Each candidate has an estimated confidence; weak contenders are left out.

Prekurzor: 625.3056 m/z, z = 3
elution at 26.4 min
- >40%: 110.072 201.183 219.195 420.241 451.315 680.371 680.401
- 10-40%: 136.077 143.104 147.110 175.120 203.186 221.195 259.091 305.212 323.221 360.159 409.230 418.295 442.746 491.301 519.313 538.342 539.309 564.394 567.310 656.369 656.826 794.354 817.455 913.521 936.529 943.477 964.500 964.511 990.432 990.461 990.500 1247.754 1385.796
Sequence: (+304.21)-DVHLDPVPFDMER
Probability: 0.99
Alternatives: none
Share of listed intensity explained: 30%
Bonds covered: 6 of 12
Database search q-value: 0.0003
Observed mass: 1872.895 Da
Annotation:
| m/z | ion |
|---|---|
| 110.072 | imm(H) |
| 175.120 | y1+ |
| 305.212 | cleaved tag |
| 360.159 | internal-PFD |
| 420.241 | b1+ |
| 442.746 | b5++ |
| 519.313 | b2+ |
| 656.369 | b3+ |
| 794.354 | y6+ |

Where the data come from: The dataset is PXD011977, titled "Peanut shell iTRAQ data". Sample origin: Arachis hypogaea. The sample: run type: fraction series; material: shell; extract: high-pH reversed-phase peptide fraction; itraq channels: mixed treatment conditions. Enzyme used for proteolysis: trypsin. For these measurements the instrument was TripleTOF 5600.